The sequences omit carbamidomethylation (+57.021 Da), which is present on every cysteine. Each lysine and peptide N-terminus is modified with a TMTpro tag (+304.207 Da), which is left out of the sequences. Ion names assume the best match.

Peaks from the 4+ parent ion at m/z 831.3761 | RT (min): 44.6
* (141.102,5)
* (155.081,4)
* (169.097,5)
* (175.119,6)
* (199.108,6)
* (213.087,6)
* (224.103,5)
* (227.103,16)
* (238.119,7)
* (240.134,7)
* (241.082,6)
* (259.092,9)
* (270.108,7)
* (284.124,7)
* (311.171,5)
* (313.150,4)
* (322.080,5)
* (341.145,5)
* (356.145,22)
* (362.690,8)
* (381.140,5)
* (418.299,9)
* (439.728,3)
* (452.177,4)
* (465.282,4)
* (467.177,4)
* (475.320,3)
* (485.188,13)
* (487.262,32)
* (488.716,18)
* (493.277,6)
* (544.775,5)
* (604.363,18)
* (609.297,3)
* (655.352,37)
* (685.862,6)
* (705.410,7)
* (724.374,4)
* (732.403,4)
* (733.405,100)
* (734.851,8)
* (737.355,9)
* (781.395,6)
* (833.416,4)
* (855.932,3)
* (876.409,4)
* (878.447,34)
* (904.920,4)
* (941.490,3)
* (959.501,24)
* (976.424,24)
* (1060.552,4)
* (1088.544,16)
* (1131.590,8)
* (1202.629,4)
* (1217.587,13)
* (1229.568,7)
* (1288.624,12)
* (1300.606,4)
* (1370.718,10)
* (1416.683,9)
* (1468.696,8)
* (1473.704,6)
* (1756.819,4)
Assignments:
141.102: int(AP-CO)
155.081: int(GP)
169.097: int(AP)
175.119: y1+
199.108: int(EP-CO)
213.087: int(PD)
227.103: int(EP)
240.134: int(APA)
241.082: int(EE-H2O)
259.092: int(EE)
270.108: int(GPD)
284.124: int(PDA)
311.171: int(APAA)
313.150: int(PSQ)
322.080: int(PGS[Phospho])
341.145: int(GPDA)
356.145: int(EEP)
362.690: y7-H3PO4++
418.299: b1+
439.728: y9-H3PO4++
475.320: b2+
485.188: int(EEPE)
487.262: y4+
488.716: y9++
604.363: b3+
655.352: y6+
705.410: a4+
724.374: y7-H3PO4+
733.405: b4+
734.851: y15-H3PO4++
781.395: y8-H3PO4+
876.409: y18-H3PO4++
878.447: y9-H3PO4+
904.920: y19-H3PO4++
941.490: b6-H2O+
959.501: b6+
976.424: y9+
1060.552: a7+
1088.544: b7+
1217.587: b8+
1229.568: y12-H3PO4+
1288.624: b9+
1300.606: y13-H3PO4+
1416.683: b10+
1468.696: y15-H3PO4+
1473.704: b11+
1756.819: b14+
First choice: LGEEPEEEAQGPDAPAAAS[Phospho]LPGS[Phospho]PAPSQR
Conf.: very strong
PTMs: phosphorylation on S19 and phosphorylation on S23; Monoisotopic mass: 3321.4764 Da; Cleavages seen: 15 of 28; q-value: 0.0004; Protein: Formin-2 (FMN2, Q9NZ56); Taxon: Homo sapiens; Observed mass: 3321.475 Da; Order not shown by the fragments: P5-E6, P12-A14, P15-L20, P21-S23, P24-A25, P26-Q28

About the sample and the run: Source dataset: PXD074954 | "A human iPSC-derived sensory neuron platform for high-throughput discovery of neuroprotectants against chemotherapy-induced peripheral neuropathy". Sample source (organism): Homo sapiens. Conditions of this sample: run type: fraction series; extract: Fe-NTA phosphopeptide enrichment; fraction: 17. enzyme=trypsin. The instrument was Orbitrap Ascend, and the fragmentation method was HCD.